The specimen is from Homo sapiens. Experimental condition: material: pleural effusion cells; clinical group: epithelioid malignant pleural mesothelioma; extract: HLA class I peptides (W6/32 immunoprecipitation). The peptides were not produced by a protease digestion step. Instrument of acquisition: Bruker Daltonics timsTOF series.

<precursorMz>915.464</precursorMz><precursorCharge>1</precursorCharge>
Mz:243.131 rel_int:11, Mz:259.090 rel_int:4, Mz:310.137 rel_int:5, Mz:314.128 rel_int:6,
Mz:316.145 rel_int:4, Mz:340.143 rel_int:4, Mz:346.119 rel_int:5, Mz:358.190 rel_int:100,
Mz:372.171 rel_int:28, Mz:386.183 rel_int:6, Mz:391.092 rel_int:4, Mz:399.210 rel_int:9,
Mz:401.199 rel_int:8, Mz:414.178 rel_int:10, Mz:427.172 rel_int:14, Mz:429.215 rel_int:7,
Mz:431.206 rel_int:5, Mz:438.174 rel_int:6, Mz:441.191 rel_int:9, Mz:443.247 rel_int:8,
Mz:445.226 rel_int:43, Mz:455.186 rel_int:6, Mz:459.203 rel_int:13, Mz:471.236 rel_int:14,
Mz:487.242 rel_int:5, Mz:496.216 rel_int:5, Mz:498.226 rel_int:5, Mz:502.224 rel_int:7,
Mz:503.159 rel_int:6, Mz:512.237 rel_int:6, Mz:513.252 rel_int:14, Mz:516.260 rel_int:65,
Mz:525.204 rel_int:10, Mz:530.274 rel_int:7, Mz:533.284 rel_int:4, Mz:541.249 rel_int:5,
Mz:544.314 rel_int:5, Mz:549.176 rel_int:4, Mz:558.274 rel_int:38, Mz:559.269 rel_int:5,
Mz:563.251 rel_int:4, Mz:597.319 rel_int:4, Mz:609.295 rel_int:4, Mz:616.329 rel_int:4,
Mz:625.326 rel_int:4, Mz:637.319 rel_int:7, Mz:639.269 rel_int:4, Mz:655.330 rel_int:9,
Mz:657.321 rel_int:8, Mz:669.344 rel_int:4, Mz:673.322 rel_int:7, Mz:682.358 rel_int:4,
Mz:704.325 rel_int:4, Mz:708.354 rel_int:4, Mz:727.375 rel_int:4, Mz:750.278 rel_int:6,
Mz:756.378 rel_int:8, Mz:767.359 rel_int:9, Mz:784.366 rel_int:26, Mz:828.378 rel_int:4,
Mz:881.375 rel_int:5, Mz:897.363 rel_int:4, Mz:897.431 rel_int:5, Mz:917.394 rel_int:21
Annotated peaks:
* 358.190 = y(3)
* 445.226 = y(4)
* 558.274 = b(5)
* 372.171 = b(3)
* 784.366 = b(7)
* 471.236 = b(4)
* 243.131 = b(2)
* 655.330 = b(6)
* 756.378 = a(7)
* 443.247 = a(4)
* 673.322 = y(6)
* 530.274 = a(5)
* 637.319 = b(6)-H2O
* 314.128 = internal-SPE
* 897.431 = precursor-H2O
* 559.269 = b(5) 13C
* 544.314 = y(5)
* 316.145 = internal-EVS
* 259.090 = internal-EE
Best candidate: LEEVSPEL 98%
Mods: none; Chemical formula: C40H66N8O16; Monoisotopic mass: 914.4597 Da; Explained intensity: 49%; Bonds covered: 6 of 7; Organism: Homo sapiens; Residues the ladder does not order: L1-E2